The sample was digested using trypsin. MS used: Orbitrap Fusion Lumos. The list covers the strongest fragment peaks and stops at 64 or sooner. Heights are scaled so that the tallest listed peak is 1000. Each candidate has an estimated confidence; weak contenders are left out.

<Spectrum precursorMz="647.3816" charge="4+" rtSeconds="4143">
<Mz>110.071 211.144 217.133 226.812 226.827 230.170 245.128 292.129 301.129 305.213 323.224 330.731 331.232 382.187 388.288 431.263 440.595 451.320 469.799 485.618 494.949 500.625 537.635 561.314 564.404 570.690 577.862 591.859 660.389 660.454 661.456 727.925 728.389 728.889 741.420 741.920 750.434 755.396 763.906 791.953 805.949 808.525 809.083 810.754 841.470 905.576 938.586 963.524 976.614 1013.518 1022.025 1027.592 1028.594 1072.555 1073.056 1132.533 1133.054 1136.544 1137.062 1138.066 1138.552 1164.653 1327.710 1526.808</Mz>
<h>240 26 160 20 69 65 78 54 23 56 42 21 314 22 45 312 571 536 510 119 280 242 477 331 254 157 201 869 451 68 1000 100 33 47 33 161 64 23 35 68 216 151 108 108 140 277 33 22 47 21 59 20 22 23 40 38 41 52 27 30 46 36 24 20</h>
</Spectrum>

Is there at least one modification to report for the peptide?
Yes, the peptide carries a TMTpro tag on the N-terminus, a TMTpro tag on K3 and a TMTpro tag on K14.

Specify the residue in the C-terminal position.
It is lysine (K).

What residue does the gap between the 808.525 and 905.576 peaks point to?
Taking the difference yields 97.051, in agreement with proline (P), residue mass 97.053.

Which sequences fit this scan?
[TMTpro]-SNK[TMTpro]PFHYQAPFPLK[TMTpro] [secure]

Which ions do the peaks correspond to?
451.320: y(1); 564.404: y(2); 661.456: y(3); 331.232: y(3)++; 808.525: y(4); 905.576: y(5); 976.614: y(6); 938.586: b(3); 469.799: b(3)++; 591.859: b(5)++; 660.389: b(6)++; 440.595: b(6)+++; 741.920: b(7)++; 494.949: b(7)+++; 805.949: b(8)++; 537.635: b(8)+++; 841.470: b(9)++; 561.314: b(9)+++; 963.524: b(11)++; 211.144: internal PL; 217.133: internal PF-CO; 245.128: internal PF; 292.129: internal YQ; 301.129: internal HY; 382.187: internal PFH; 110.071: Imm-H; 305.213: intact tag

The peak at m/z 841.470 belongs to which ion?
At m/z 841.470: b(9)++, corresponding to the first 9 residues (SNKPFHYQA), charge 2+.